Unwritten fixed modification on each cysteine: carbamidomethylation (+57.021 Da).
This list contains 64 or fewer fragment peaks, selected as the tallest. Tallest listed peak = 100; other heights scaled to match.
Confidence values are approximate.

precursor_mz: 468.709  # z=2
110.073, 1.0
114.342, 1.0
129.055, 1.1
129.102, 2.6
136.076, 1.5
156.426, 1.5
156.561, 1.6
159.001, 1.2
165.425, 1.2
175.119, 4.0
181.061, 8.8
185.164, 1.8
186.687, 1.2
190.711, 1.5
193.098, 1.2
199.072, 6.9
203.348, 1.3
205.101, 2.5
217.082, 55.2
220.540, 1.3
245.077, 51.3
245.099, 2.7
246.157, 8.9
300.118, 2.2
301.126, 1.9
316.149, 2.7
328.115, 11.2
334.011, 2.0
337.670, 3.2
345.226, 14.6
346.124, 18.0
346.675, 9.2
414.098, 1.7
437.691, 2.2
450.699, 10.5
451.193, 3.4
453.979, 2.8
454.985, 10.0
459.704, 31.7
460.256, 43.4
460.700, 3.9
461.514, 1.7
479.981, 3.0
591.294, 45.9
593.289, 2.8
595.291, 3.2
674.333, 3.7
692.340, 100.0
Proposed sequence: DETMDVAR (high, 99%)
Formula: C36H61N11O16S; Bonds covered: 6 of 7; Species: Homo sapiens; Measured neutral mass: 935.403 Da
Fragment annotation:
175.119	y1
217.082	a2
245.077	b2
246.157	y2
328.115	b3-H2O
337.670	y6-H2O 2+
345.226	y3
346.124	b3
346.675	y6 2+
459.704	precursor-H2O 2+
460.256	y4
591.294	y5
674.333	y6-H2O
692.340	y6

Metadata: Biological source: Homo sapiens. Fragmentation used: HCD.